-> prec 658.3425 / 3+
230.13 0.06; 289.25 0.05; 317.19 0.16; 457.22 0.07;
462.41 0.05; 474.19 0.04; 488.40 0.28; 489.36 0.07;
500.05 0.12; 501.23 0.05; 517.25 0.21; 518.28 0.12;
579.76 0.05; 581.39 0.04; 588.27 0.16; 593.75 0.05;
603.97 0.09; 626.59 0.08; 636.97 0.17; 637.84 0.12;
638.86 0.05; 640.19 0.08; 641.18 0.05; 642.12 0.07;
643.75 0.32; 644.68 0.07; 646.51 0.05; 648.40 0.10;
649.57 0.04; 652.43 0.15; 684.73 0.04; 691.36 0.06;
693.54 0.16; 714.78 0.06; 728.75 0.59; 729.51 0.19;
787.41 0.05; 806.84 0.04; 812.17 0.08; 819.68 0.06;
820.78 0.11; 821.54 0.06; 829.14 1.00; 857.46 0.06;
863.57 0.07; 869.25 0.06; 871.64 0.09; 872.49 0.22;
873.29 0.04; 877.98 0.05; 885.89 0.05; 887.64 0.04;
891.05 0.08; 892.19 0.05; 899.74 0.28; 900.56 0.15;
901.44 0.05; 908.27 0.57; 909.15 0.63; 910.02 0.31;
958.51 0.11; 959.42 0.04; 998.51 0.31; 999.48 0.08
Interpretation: [TMT6plex]-SPSW[Trp->Kynurenin]QRPNQAAPSTGR (0.85)
Modifications: a TMT 6/10/11-plex tag on the N-terminus and oxidation to kynurenine on W4
Calculated monoisotopic mass: 1972.0078 Da
Share of listed intensity explained: 41%
Cleavages seen: 7 of 15
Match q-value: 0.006
Source protein: PDZ and LIM domain protein 5 (Pdlim5, Q8CI51)
Order not shown by the fragments: P2-W4, Q5-R6, P7-N8, Q9-A10, P12-T14, G15-R16
Peak identities: 517.25 = y5, 588.27 = y6, 787.41 = y8, 998.51 = y10, 500.05 = y10++, 829.14 = y15++, 317.19 = b1, 691.36 = b4, 488.40 = b6++, 693.54 = b10++, 728.75 = b11++, 871.64 = b14++, 958.51 = b6-NH3, 289.25 = a1, 652.43 = prec-H2O+++, 959.42 = b6-NH3 iso1, 999.48 = y10 iso1

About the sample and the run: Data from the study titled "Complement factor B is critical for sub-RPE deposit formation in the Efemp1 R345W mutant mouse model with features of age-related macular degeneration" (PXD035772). This one is from Mus musculus. Digest: trypsin. Instrument and fragmentation method: Orbitrap Fusion Lumos, CID. Fragments were measured at unit resolution, so match them within 0.5 m/z.